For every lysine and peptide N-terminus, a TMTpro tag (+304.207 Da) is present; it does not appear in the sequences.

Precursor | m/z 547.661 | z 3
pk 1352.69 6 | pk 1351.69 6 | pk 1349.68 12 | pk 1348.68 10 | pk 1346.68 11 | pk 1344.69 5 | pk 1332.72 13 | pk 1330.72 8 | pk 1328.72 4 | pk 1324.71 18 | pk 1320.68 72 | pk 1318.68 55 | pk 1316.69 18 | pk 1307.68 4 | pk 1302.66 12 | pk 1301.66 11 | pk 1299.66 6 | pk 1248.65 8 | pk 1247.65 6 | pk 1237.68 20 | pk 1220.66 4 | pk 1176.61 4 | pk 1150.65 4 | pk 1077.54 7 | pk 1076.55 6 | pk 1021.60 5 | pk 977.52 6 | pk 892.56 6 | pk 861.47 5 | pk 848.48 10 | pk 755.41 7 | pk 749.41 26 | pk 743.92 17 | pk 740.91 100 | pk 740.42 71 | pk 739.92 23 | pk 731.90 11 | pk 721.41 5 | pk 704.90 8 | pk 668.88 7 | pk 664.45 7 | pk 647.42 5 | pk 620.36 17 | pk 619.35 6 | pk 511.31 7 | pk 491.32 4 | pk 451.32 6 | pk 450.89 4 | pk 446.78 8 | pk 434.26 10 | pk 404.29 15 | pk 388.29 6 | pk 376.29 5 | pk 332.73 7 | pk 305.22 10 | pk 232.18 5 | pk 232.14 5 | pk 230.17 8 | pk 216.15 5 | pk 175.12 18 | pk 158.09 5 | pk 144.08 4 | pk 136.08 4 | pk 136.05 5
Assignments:
* 175.12 = y1 +R
* 232.14 = y2 +G
* 664.45 = y3 +K
* 332.73 = y3^2
* 892.56 = y5 +VE
* 446.78 = y5^2
* 1021.60 = y6 +E
* 511.31 = y6^2
* 1150.65 = y7 +E
* 1237.68 = y8 +S
* 619.35 = y8^2
* 404.29 = b1 +V
* 491.32 = b2 +S
* 620.36 = b3 +E
* 749.41 = b4 +E
* 848.48 = b5 +V
* 977.52 = b6 +E
* 158.09 = y1-NH3
* 647.42 = y3-NH3
* 1220.66 = y8-NH3
* 376.29 = a1
* 721.41 = a4
* 305.22 = tag ion
Candidate: VSEEVEKGR, 90%
PTMs: only the fixed ones
Formula: C58[13C]14H123N15[15N]4O23
From protein: Protein AATF (Aatf, Q9JKX4)
Location: 184-192
Species: Mus musculus
Order not shown by the fragments: none

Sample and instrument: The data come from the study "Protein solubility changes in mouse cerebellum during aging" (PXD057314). The sample originates from Mus musculus. Tissue fractions separated on short gels, in-gel trypsin digestion, TMT 18-plex labelling, pooling, basic pH RP offline fractionation, then nano C18 RP LC-MS/MS (90 min) on Orbitrap Exploris 480 in data-dependent HCD mode. Experimental condition: run type: fraction series; material: cerebellum; fraction: 54. The digestion used trypsin. Tandem mass spectra were obtained on Orbitrap Exploris 480 by means of HCD fragmentation.